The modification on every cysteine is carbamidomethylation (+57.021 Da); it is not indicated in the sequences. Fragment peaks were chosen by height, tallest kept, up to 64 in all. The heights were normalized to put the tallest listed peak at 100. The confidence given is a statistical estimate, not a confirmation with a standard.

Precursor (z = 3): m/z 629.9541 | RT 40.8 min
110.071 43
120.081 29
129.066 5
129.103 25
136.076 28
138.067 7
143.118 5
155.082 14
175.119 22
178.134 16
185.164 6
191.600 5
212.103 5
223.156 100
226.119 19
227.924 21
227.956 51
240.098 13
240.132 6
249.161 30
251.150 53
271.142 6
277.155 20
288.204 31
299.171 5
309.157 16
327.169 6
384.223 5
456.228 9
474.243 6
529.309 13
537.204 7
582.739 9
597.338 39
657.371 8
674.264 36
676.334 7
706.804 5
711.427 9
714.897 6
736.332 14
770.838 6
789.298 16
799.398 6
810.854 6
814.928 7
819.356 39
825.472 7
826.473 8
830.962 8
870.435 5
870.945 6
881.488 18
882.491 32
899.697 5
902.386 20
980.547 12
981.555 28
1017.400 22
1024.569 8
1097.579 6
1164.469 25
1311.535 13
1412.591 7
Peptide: HIPGATFFDIDHCSDR
Match probability: 99%
Modified residues: only the fixed ones; Molecular formula: C82H118N24O26S; Mass error: +1.8 ppm; Explained intensity: 47%; Bonds covered: 11 of 15
Peak assignments:
110.071	immonium H
120.081	immonium F
129.066	int GA
155.082	int PG
175.119	y1+
223.156	a2+
226.119	int PGA
251.150	b2+
327.169	int PGAT
537.204	y4+
582.739	y9++
674.264	y5+
676.334	b12++
706.804	y11++
770.838	y13++
789.298	y6+
810.854	y14-NH3++
819.356	y14++
902.386	y7+
1017.400	y8+
1164.469	y9+
1311.535	y10+
1412.591	y11+

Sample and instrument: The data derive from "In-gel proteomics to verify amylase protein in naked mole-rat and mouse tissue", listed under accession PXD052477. Organisms in this study: Mus musculus and Heterocephalus glaber. Recorded for this sample: extract: in-gel tryptic digest. Cleavage enzyme: trypsin. How were the spectra acquired? On Orbitrap Exploris 480, using HCD.